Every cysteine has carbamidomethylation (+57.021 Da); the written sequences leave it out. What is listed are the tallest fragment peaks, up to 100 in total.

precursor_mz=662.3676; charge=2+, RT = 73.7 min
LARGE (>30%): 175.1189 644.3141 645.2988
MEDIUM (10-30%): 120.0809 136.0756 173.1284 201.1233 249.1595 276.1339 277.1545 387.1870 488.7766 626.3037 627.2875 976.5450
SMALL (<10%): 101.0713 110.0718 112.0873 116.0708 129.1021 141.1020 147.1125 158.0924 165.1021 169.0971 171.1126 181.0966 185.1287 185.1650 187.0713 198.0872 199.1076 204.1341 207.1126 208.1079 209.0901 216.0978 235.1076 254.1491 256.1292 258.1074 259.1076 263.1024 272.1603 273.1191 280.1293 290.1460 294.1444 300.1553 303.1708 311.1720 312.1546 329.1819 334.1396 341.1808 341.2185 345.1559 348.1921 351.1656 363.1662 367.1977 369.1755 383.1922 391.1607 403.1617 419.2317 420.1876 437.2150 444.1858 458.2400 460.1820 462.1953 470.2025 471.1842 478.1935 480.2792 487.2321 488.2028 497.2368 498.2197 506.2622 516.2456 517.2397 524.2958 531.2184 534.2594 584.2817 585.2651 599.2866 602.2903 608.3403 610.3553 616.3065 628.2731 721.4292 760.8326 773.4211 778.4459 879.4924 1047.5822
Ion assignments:
y1 +K: 147.1125
y2 +G: 204.1341
y3 +Y: 367.1977
y4 +L: 480.2792
y6 +GA: 608.3403
y7 +I: 721.4292
y8 +G: 778.4459
y9 +T: 879.4924
y10 +P: 976.5450
y10++: 488.7766
y11 +A: 1047.5822
y11++: 524.2958
b2 +LY: 277.1545
b3 +A: 348.1921
b8: 773.4211
y1-H2O: 129.1021
a2: 249.1595
int(TGI-H2O): 254.1491
int(PTG): 256.1292
int(TGI): 272.1603
int(TGIG): 329.1819
imm(Y): 136.0756
Putative peptide: LYAPTGIGALYGK (prob. 0.99)
PTMs: none
Molecular formula: C63H98N14O17
Intensity explained: 24%
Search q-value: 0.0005

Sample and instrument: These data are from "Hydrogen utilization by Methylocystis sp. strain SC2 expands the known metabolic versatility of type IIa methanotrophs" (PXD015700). Sample origin: Methylocystis hydrogenophila. Cell pellets lysed by sonication in 2% sodium deoxycholate with TCEP at 95 °C, alkylated with iodoacetamide, digested with LysC and trypsin, SDC removed with TFA, C18 desalted; label-free LC-MS/MS on Q Exactive. The digesting enzyme was trypsin. These spectra were measured on Q Exactive.